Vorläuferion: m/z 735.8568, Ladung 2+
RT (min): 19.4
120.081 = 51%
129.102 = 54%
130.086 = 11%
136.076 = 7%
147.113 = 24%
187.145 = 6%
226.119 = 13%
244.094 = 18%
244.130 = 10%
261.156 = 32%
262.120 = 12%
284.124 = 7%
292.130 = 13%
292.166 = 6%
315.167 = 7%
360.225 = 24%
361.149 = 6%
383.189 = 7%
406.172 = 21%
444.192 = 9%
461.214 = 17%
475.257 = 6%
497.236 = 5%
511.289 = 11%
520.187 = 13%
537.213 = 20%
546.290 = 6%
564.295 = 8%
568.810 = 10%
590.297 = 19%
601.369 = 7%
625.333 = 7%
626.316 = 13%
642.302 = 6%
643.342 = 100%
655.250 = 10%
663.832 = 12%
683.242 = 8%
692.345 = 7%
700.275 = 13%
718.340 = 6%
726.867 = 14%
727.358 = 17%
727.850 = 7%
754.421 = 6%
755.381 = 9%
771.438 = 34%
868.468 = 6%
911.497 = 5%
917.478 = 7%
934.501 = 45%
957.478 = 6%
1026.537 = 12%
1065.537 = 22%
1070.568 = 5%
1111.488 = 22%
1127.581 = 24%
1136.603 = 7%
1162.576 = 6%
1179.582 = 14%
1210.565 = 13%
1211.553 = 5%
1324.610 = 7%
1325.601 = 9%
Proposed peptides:
1. SGFNMYKPADVNK	secure, 99%
Mods: none
Theoretical neutral mass: 1469.6973 Da
Intensity explained: 70%
Protein match: Methyl-coenzyme M reductase subunit beta (mcrB, Q6LWZ9)
Position in protein: 289-301
Organism: Methanococcus maripaludis
Neutral mass: 1469.699 Da
Peptide ends: one end was not made by the enzyme
Order taken from the database: none
Matched peaks:
120.08 → F immonium
129.10 → y1-H2O
130.09 → y1-NH3
136.08 → Y immonium
147.11 → y1
244.13 → y2-NH3
261.16 → y2
262.12 → internal FN
284.12 → internal PAD
292.13 → b3
292.17 → internal YK
360.23 → y3
406.17 → b4
475.26 → y4
497.24 → internal PADVN
520.19 → b5-NH3
537.21 → b5
546.29 → y5
590.30 → y10²⁺
625.33 → y6-H2O
626.32 → y6-NH3
643.34 → y6
663.83 → y11²⁺
692.35 → y12²⁺
700.28 → b6
771.44 → y7
917.48 → y8-NH3
934.50 → y8
1065.54 → y9
1111.49 → b10
1179.58 → y10
1210.57 → b11
1324.61 → b12

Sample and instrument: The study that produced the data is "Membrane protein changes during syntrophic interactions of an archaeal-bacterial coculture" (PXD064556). The study's record names Nitratidesulfovibrio vulgaris str. Hildenborough and Methanococcus maripaludis S2. Peptides were generated by digestion with trypsin. Fragment spectra were generated by HCD and measured on Orbitrap Exploris 480.